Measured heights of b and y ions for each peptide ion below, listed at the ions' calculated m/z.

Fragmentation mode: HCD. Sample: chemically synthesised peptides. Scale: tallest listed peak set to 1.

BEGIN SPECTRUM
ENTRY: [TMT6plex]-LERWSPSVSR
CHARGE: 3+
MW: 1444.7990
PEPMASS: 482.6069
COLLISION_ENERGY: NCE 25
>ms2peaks
175.1190 (int. 0.52) "y(1)"
262.1510 (int. 0.05) "y(2)"
273.1557 (int. 0.40) "y(5)(2+)"
314.7026 (int. 0.74) "b(3)(2+)"
316.6718 (int. 0.07) "y(6)(2+)"
343.2543 (int. 0.08) "b(1)"
361.2194 (int. 0.06) "y(3)"
407.7423 (int. 0.12) "b(4)(2+)"
409.7114 (int. 0.03) "y(7)(2+)"
448.2514 (int. 0.21) "y(4)"
451.2583 (int. 0.27) "b(5)(2+)"
472.2969 (int. 0.24) "b(2)"
487.7620 (int. 0.32) "y(8)(2+)"
543.3007 (int. 0.39) "b(7)(2+)"
545.3042 (int. 1.00) "y(5)"
552.2833 (int. 0.06) "y(9)(2+)"
592.8349 (int. 0.47) "b(8)(2+)"
632.3362 (int. 0.32) "y(6)"
636.3509 (int. 0.85) "b(9)(2+)"
818.4155 (int. 0.38) "y(7)"
END SPECTRUM

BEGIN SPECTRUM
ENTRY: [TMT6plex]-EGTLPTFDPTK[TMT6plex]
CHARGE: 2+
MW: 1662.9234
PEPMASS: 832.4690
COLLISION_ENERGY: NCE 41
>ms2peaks
359.2128 (int. 0.22) "b(1)"
376.2757 (int. 0.34) "y(1)"
416.2343 (int. 0.26) "b(2)"
477.3234 (int. 0.12) "y(2)"
517.2819 (int. 0.76) "b(3)"
574.3762 (int. 1.00) "y(3)"
630.3660 (int. 0.28) "b(4)"
689.4031 (int. 0.05) "y(4)"
727.4188 (int. 0.02) "b(5)"
828.4664 (int. 0.04) "b(6)"
836.4716 (int. 0.02) "y(5)"
937.5192 (int. 0.02) "y(6)"
975.5349 (int. 0.01) "b(7)"
1034.5720 (int. 0.07) "y(7)"
1090.5618 (int. 0.09) "b(8)"
END SPECTRUM

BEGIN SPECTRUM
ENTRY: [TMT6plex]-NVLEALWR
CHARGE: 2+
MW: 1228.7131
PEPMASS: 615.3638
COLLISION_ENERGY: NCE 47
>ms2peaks
175.1190 (int. 1.00) "y(1)"
344.2131 (int. 0.73) "b(1)"
361.1983 (int. 0.16) "y(2)"
443.2816 (int. 0.76) "b(2)"
474.2823 (int. 0.05) "y(3)"
545.3195 (int. 0.27) "y(4)"
556.3656 (int. 0.47) "b(3)"
674.3621 (int. 0.04) "y(5)"
685.4082 (int. 0.76) "b(4)"
756.4453 (int. 0.35) "b(5)"
787.4461 (int. 0.05) "y(6)"
869.5294 (int. 0.02) "b(6)"
886.5145 (int. 0.02) "y(7)"
END SPECTRUM

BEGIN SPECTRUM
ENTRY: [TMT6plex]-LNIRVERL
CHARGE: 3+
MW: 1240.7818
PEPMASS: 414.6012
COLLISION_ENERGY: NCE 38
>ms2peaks
132.1019 (int. 0.07) "y(1)"
258.6606 (int. 0.01) "y(4)(2+)"
288.2030 (int. 0.16) "y(2)"
336.7112 (int. 0.08) "y(5)(2+)"
343.2543 (int. 0.43) "b(1)"
363.7448 (int. 0.26) "b(4)(2+)"
393.2532 (int. 0.15) "y(6)(2+)"
413.2790 (int. 0.05) "b(5)(2+)"
417.2456 (int. 0.22) "y(3)"
450.2747 (int. 0.20) "y(7)(2+)"
457.2972 (int. 1.00) "b(2)"
477.8003 (int. 0.30) "b(6)(2+)"
516.3140 (int. 0.48) "y(4)"
570.3813 (int. 0.17) "b(3)"
672.4152 (int. 0.01) "y(5)"
END SPECTRUM

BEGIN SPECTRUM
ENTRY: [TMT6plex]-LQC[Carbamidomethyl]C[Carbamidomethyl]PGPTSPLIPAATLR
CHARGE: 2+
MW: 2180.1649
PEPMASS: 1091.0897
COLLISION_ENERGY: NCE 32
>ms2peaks
175.1190 (int. 0.21) "y(1)"
288.2030 (int. 0.05) "y(2)"
343.2543 (int. 0.39) "b(1)"
389.2507 (int. 0.06) "y(3)"
460.2878 (int. 0.05) "y(4)"
471.3128 (int. 0.38) "b(2)"
531.3250 (int. 0.02) "y(5)"
628.3777 (int. 1.00) "y(6)"
631.3435 (int. 0.28) "b(3)"
695.9062 (int. 0.05) "y(14)(2+)"
741.4617 (int. 0.09) "y(7)"
775.9216 (int. 0.03) "y(15)(2+)"
791.3741 (int. 0.64) "b(4)"
854.5458 (int. 0.02) "y(8)"
888.4269 (int. 0.02) "b(5)"
919.9662 (int. 0.01) "y(17)(2+)"
945.4484 (int. 0.17) "b(6)"
951.5986 (int. 0.25) "y(9)"
1038.6306 (int. 0.10) "y(10)"
1139.6783 (int. 0.01) "y(11)"
1143.5488 (int. 0.07) "b(8)"
1230.5808 (int. 0.15) "b(9)"
1236.7311 (int. 0.12) "y(12)"
1293.7526 (int. 0.08) "y(13)"
1390.8053 (int. 0.47) "y(14)"
1440.7177 (int. 0.11) "b(11)"
1550.8359 (int. 0.07) "y(15)"
1553.8018 (int. 0.16) "b(12)"
1710.8666 (int. 0.05) "y(16)"
1838.9252 (int. 0.03) "y(17)"
END SPECTRUM

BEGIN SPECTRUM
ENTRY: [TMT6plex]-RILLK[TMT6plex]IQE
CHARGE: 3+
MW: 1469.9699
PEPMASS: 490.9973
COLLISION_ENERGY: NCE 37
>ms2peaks
148.0604 (int. 0.23) "y(1)"
193.6393 (int. 0.28) "b(1)(2+)"
250.1813 (int. 0.07) "b(2)(2+)"
276.1190 (int. 0.24) "y(2)"
306.7234 (int. 0.15) "b(3)(2+)"
363.2654 (int. 0.12) "b(4)(2+)"
389.2031 (int. 0.05) "y(3)"
499.3554 (int. 0.07) "b(2)"
541.8943 (int. 1.00) "b(5)(2+)"
598.4364 (int. 0.41) "b(6)(2+)"
612.4395 (int. 0.09) "b(3)"
662.4656 (int. 0.12) "b(7)(2+)"
725.5235 (int. 0.22) "b(4)"
746.4610 (int. 0.22) "y(4)"
859.5450 (int. 0.14) "y(5)"
972.6291 (int. 0.07) "y(6)"
1085.7131 (int. 0.05) "y(7)"
END SPECTRUM

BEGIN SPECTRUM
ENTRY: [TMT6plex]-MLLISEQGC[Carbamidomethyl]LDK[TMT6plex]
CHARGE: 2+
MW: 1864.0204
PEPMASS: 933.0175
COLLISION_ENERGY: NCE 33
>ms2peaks
361.2107 (int. 0.54) "b(1)"
376.2757 (int. 1.00) "y(1)"
474.2948 (int. 0.66) "b(2)"
491.3027 (int. 0.18) "y(2)"
587.3788 (int. 0.87) "b(3)"
604.3867 (int. 0.13) "y(3)"
639.8317 (int. 0.01) "y(9)(2+)"
700.4629 (int. 0.49) "b(4)"
764.4174 (int. 0.08) "y(4)"
787.4949 (int. 0.16) "b(5)"
821.4388 (int. 0.28) "y(5)"
916.5375 (int. 0.14) "b(6)"
949.4974 (int. 0.17) "y(6)"
1044.5961 (int. 0.09) "b(7)"
1078.5400 (int. 0.12) "y(7)"
1101.6176 (int. 0.05) "b(8)"
1165.5720 (int. 0.44) "y(8)"
1261.6482 (int. 0.06) "b(9)"
1278.6561 (int. 0.21) "y(9)"
1374.7323 (int. 0.02) "b(10)"
1391.7402 (int. 0.11) "y(10)"
1489.7592 (int. 0.13) "b(11)"
1504.8242 (int. 0.07) "y(11)"
END SPECTRUM

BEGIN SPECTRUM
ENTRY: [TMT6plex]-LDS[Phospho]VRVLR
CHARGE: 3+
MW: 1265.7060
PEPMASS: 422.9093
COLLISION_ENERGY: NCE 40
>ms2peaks
175.1190 (int. 1.00) "y(1)"
194.1394 (int. 0.02) "y(3)(2+)"
272.1899 (int. 0.13) "y(4)(2+)"
288.2030 (int. 0.45) "y(2)"
321.7241 (int. 0.65) "y(5)(2+)"
343.2543 (int. 0.35) "b(1)"
387.2714 (int. 0.82) "y(3)"
458.2812 (int. 0.60) "b(2)"
END SPECTRUM

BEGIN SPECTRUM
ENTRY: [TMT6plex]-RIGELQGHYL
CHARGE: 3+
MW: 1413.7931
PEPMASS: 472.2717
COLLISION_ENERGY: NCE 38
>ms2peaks
132.1019 (int. 0.04) "y(1)"
193.6393 (int. 0.02) "b(1)(2+)"
278.6920 (int. 0.01) "b(3)(2+)"
295.1652 (int. 0.15) "y(2)"
343.2133 (int. 0.18) "b(4)(2+)"
386.2713 (int. 0.05) "b(1)"
399.7554 (int. 0.08) "b(5)(2+)"
432.2242 (int. 0.01) "y(3)"
463.7847 (int. 0.51) "b(6)(2+)"
492.2954 (int. 1.00) "b(7)(2+)"
560.8249 (int. 0.26) "b(8)(2+)"
685.4194 (int. 0.04) "b(4)"
798.5035 (int. 0.03) "b(5)"
926.5621 (int. 0.03) "b(6)"
983.5836 (int. 0.15) "b(7)"
END SPECTRUM

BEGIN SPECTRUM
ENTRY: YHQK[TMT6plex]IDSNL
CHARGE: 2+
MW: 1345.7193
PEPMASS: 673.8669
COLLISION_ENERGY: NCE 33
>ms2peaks
301.1295 (int. 1.00) "b(2)"
393.7266 (int. 0.29) "b(4)(2+)"
429.1881 (int. 0.13) "b(3)"
450.2687 (int. 0.27) "b(5)(2+)"
507.7821 (int. 0.35) "b(6)(2+)"
551.2982 (int. 0.24) "b(7)(2+)"
592.3353 (int. 0.23) "y(8)(2+)"
608.3196 (int. 0.23) "b(8)(2+)"
918.5458 (int. 0.18) "y(6)"
1046.6044 (int. 0.48) "y(7)"
END SPECTRUM